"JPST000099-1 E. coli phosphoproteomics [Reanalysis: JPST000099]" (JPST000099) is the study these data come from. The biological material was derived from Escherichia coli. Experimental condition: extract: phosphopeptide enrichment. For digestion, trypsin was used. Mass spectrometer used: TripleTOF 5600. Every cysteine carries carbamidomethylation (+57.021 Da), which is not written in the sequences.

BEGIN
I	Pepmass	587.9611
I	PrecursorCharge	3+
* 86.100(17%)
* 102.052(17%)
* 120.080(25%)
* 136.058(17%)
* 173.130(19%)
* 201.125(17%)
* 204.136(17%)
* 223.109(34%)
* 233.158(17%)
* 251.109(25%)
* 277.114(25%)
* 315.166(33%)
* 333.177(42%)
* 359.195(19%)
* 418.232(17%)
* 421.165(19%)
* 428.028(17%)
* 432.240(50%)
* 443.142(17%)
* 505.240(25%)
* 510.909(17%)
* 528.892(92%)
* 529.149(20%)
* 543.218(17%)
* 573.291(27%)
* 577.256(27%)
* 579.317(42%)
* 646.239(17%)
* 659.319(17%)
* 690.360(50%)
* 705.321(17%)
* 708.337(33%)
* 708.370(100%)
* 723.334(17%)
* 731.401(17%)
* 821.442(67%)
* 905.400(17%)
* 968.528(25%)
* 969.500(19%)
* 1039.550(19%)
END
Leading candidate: SYISTGGGAFLEFVEGK (99%)
Precursor mass error: -0.4 ppm | Source protein: Phosphoglycerate kinase (pgk, Q8XD03) | Organism: Escherichia coli | Neutral mass: 1760.861 Da | Termini: one end was not made by the enzyme | Residues the ladder does not order: S1-G8, G16-K17
Marked peaks: 204.136 = y2 +GK, 333.177 = y3 +E, 432.240 = y4 +V, 579.317 = y5 +F, 708.370 = y6 +E, 821.442 = y7 +L, 968.528 = y8 +F, 1039.550 = y9 +A, 723.334 = b8, 315.166 = y3-H2O, 705.321 = b8-H2O, 223.109 = a2, 173.130 = internal IS-CO, 201.125 = internal IS, 359.195 = internal ISTG, 120.080 = Imm-F